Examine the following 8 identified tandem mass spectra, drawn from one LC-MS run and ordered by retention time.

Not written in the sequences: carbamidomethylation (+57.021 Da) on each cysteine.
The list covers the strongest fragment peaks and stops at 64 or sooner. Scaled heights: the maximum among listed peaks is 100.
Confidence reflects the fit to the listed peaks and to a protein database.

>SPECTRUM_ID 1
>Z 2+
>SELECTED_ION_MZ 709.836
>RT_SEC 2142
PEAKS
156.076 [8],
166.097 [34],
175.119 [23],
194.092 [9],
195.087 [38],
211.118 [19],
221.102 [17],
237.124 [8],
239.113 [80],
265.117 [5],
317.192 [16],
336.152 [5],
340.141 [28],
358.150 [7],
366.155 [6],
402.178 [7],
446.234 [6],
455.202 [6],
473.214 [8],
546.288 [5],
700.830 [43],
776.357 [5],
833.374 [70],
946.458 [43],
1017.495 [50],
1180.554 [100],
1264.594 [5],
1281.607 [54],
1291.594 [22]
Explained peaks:
y_1: 175.119
y_3: 317.192
y_4: 446.234
y_7: 776.357
y_8: 833.374
y_9: 946.458
y_10: 1017.495
y_11: 1180.554
y_12: 1281.607
b_2: 239.113
b_3: 402.178
b_4: 473.214
y_12-NH3: 1264.594
b_2-H2O: 221.102
b_4-H2O: 455.202
a_2: 211.118
prec-H2O^2+: 700.830
int(TY-CO): 237.124
int(TY): 265.117
Peptide: HTYAIGSNEEAAR
Probability correct: 99%

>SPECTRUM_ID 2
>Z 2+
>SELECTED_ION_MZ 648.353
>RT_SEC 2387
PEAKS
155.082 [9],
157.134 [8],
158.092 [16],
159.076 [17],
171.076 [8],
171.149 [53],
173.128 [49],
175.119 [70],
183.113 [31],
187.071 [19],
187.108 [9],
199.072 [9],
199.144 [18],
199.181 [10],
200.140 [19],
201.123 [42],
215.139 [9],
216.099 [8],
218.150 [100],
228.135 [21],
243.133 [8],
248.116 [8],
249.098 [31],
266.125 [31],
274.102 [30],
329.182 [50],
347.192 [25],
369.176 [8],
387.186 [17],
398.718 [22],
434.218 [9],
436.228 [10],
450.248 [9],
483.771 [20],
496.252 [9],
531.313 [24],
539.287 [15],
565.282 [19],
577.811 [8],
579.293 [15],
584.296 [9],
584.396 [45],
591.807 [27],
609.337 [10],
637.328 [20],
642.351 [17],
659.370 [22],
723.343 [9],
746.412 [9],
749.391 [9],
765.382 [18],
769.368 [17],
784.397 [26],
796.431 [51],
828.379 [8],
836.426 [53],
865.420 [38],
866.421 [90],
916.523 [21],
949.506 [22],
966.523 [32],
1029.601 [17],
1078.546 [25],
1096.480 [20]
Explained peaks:
y_2: 218.150
y_3: 347.192
y_5: 531.313
y_6: 659.370
y_7: 796.431
y_7^2+: 398.718
y_9: 966.523
y_9^2+: 483.771
y_11^2+: 591.807
b_2: 201.123
b_4: 387.186
b_6: 637.328
b_7: 765.382
b_8: 836.426
b_9: 949.506
b_10: 1078.546
y_2-H2O: 200.140
y_3-H2O: 329.182
y_6-NH3: 642.351
y_10-H2O^2+: 539.287
b_2-H2O: 183.113
b_4-H2O: 369.176
a_2: 173.128
a_6: 609.337
int(EG-CO): 159.076
int(EG): 187.071
int(LE-CO): 215.139
int(LE): 243.133
int(HQ): 266.125
int(SEG): 274.102
int(GLHQ): 436.228
int(LHQA): 450.248
Peptide: LSEGLHQALEAK
Probability correct: 99%

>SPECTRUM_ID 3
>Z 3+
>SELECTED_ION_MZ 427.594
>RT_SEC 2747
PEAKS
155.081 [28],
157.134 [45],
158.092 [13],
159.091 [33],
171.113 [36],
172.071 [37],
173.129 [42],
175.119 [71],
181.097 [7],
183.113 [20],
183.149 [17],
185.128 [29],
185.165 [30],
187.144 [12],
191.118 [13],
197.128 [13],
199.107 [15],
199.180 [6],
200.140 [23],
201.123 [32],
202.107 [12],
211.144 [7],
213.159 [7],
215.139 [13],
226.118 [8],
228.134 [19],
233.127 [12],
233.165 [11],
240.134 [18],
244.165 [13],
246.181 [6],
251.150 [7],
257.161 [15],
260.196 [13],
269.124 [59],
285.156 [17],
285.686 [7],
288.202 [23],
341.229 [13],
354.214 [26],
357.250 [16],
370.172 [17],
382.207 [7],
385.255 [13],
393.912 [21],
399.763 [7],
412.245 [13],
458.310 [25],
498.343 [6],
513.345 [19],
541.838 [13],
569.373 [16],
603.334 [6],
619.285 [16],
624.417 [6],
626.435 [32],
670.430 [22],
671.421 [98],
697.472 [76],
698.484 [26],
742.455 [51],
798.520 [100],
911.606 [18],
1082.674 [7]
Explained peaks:
y_2: 260.196
y_3: 357.250
y_4: 513.345
y_5: 626.435
y_6: 697.472
y_7: 798.520
y_7^2+: 399.763
y_8: 911.606
y_10: 1082.674
y_10^2+: 541.838
y_11^3+: 393.912
b_2: 199.107
b_4: 370.172
b_2-H2O: 181.097
a_2: 171.113
a_3: 228.134
int(PGN): 269.124
int(GNI): 285.156
int(AIR): 341.229
int(PGNI): 382.207
Peptide: TPGNITAIRPLK
Probability correct: 99%

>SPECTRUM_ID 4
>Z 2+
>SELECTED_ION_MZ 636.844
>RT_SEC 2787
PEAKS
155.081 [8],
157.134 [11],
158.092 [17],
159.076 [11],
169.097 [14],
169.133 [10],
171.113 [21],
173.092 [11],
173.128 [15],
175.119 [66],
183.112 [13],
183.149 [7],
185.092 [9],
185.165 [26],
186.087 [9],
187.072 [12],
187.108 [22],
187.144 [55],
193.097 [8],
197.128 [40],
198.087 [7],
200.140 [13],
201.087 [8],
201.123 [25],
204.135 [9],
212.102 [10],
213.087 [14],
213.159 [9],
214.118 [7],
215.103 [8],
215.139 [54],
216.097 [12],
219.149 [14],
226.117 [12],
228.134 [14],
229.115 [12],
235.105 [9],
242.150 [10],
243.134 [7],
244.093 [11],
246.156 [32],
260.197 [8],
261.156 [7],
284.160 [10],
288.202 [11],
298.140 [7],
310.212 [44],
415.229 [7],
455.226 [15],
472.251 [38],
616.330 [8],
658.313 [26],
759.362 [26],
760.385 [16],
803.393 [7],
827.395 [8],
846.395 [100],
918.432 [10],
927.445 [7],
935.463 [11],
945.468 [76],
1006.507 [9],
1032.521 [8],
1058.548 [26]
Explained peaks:
y_1: 175.119
y_2: 246.156
y_4: 472.251
y_6: 658.313
y_7: 759.362
y_8: 846.395
y_9: 945.468
y_10: 1058.548
b_2: 215.139
y_1-NH3: 158.092
y_4-NH3: 455.226
y_9-H2O: 927.445
b_2-H2O: 197.128
b_3-H2O: 310.212
a_2: 187.144
int(TG): 159.076
int(VS-H2O): 169.097
int(EA-CO): 173.092
int(IV-CO): 185.165
int(GE): 187.072
int(VS): 187.108
int(EA): 201.087
int(IV): 213.159
int(PEA): 298.140
Peptide: LTIVSTGEPEAR
Probability correct: 99%

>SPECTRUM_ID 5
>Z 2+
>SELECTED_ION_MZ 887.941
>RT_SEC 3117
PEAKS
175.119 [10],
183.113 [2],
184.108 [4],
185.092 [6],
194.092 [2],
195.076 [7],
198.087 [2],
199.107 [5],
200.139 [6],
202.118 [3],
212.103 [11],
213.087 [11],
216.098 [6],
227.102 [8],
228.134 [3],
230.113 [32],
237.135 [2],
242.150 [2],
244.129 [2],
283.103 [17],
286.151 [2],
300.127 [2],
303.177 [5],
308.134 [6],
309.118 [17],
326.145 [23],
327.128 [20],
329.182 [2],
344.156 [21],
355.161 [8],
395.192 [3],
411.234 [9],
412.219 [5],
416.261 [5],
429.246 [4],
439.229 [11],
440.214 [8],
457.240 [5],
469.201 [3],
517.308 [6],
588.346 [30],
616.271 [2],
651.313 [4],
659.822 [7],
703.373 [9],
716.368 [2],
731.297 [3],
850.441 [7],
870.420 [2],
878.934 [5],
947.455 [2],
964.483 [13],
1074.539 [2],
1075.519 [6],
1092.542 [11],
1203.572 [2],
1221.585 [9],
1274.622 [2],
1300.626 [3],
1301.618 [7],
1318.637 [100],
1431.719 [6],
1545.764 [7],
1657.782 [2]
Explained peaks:
y_1: 175.119
y_2: 303.177
y_3: 416.261
y_4: 517.308
y_5: 588.346
y_6: 703.373
y_7: 850.441
y_8: 964.483
y_9: 1092.542
y_10: 1221.585
y_11: 1318.637
y_11^2+: 659.822
y_12: 1431.719
y_12^2+: 716.368
y_13: 1545.764
b_2: 230.113
b_3: 344.156
b_4: 457.240
y_2-NH3: 286.151
y_8-NH3: 947.455
y_9-H2O: 1074.539
y_9-NH3: 1075.519
y_10-H2O: 1203.572
y_11-H2O: 1300.626
y_11-NH3: 1301.618
y_11-NH3^2+: 651.313
b_2-H2O: 212.103
b_2-NH3: 213.087
b_3-H2O: 326.145
b_3-NH3: 327.128
b_4-H2O: 439.229
b_4-NH3: 440.214
a_2: 202.118
a_4: 429.246
prec-H2O^2+: 878.934
int(TN-H2O): 198.087
int(PE-CO): 199.107
int(NL-CO): 200.139
int(TN): 216.098
int(PE): 227.102
int(NL): 228.134
int(LQ): 242.150
int(TNL): 329.182
int(PEQ): 355.161
int(PEQN): 469.201
int(PEQNF): 616.271
int(PEQNFD): 731.297
Peptide: QTNLPEQNFDATLQR
Probability correct: 99%

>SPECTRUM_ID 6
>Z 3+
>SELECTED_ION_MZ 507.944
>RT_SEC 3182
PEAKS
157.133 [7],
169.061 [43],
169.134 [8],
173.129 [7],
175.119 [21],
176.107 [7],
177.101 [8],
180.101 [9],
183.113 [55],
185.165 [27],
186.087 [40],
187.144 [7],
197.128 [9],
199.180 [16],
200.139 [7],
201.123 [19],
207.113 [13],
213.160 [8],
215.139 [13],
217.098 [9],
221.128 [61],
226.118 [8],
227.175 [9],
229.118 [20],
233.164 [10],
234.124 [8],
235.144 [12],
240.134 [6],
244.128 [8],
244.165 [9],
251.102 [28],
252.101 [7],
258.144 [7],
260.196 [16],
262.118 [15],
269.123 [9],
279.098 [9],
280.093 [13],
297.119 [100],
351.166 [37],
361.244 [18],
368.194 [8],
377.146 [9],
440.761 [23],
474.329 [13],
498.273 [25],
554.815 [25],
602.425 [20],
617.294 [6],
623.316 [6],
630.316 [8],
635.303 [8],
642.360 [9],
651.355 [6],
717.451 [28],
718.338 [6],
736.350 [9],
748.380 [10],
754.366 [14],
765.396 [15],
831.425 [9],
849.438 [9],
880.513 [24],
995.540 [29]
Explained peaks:
y_2: 260.196
y_3: 361.244
y_4: 474.329
y_5: 602.425
y_6: 717.451
y_7: 880.513
y_7^2+: 440.761
y_8: 995.540
y_8^2+: 498.273
y_9^2+: 554.815
b_2-H2O: 169.061
b_3-H2O: 297.119
Peptide: EGQVLDYDKLTLK
Probability correct: 99%

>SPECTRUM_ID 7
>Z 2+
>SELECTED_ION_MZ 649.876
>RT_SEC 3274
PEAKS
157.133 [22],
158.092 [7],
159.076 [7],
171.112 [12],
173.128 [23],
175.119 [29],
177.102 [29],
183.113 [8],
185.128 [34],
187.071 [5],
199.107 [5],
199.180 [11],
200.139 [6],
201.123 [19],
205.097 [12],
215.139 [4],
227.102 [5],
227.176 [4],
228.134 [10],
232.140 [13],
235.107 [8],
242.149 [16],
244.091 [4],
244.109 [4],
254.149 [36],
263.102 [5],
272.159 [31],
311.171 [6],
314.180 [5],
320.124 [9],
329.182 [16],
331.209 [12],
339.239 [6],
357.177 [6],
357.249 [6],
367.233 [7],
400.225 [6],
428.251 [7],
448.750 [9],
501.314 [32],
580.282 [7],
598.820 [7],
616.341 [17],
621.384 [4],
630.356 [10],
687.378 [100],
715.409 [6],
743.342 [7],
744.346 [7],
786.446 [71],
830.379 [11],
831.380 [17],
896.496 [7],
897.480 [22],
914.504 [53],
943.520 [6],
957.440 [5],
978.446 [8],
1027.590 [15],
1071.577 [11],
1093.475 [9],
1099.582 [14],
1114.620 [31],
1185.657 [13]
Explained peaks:
y_1: 175.119
y_2: 232.140
y_3: 331.209
y_5: 501.314
y_6: 630.356
y_7: 687.378
y_8: 786.446
y_9: 914.504
y_10: 1027.590
y_11: 1114.620
y_12: 1185.657
b_2: 185.128
b_3: 272.159
y_1-NH3: 158.092
y_3-NH3: 314.180
y_9-H2O: 896.496
y_9-NH3: 897.480
y_9-H2O^2+: 448.750
b_3-H2O: 254.149
b_4-H2O: 367.233
a_2: 157.133
int(AS): 159.076
int(GI): 171.112
int(SI-CO): 173.128
int(SI-H2O): 183.113
int(GE): 187.071
int(QV-CO): 200.139
int(SI): 201.123
int(QV): 228.134
int(IQ): 242.149
int(GEG): 244.091
int(SIQ-H2O): 311.171
int(SIQ): 329.182
int(GEGI): 357.177
int(SIQV): 428.251
Peptide: IASIQVGEGIVGR
Probability correct: 99%

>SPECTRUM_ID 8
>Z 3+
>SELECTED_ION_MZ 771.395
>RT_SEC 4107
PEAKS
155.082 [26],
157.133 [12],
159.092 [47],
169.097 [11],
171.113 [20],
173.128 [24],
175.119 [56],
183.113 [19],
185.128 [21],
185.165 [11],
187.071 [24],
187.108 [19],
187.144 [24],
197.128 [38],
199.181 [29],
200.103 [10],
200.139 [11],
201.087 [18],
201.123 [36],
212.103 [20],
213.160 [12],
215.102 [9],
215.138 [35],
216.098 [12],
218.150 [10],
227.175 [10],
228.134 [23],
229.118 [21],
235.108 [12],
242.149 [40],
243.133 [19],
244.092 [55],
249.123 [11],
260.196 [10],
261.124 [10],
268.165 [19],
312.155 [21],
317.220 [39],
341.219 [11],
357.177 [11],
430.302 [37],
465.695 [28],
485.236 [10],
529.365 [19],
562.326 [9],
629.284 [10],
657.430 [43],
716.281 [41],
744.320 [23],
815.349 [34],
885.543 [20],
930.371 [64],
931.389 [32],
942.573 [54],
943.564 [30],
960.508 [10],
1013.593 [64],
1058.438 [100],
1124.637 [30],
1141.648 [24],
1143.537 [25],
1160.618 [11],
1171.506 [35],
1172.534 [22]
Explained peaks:
y_2: 260.196
y_3: 317.220
y_4: 430.302
y_5: 529.365
y_7: 657.430
y_9: 885.543
y_10: 942.573
y_11: 1013.593
y_12: 1141.648
b_2: 187.071
b_6: 716.281
b_7: 815.349
b_8: 930.371
b_8^2+: 465.695
b_9: 1058.438
b_10: 1171.506
y_12-NH3: 1124.637
y_12-H2O^2+: 562.326
int(LG): 171.113
int(VL-CO): 185.165
int(VD-CO): 187.108
int(QA): 200.103
int(EV-CO): 201.123
int(VL): 213.160
int(VD): 215.102
int(DQ-CO): 216.098
int(GAV): 228.134
int(EV): 229.118
int(QL): 242.149
int(DQ): 244.092
int(LGAV): 341.219
int(DQL): 357.177
int(DQLQ): 485.236
Peptide: ADDREEVDQLQAGDLGAVLGLK
Probability correct: 99%

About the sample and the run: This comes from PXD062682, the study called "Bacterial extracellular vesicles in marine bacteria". Survey of bacterial extracellular vesicles (BEVs) in surface waters along a South Pacific Ocean transect, comparing BEV protein cargo with the cellular metaproteome across oceanic provinces (upwelling, transition, gyre, western region). The protein sample was treated with trypsin for digestion. Fragment spectra were generated by HCD and measured on Q Exactive HF.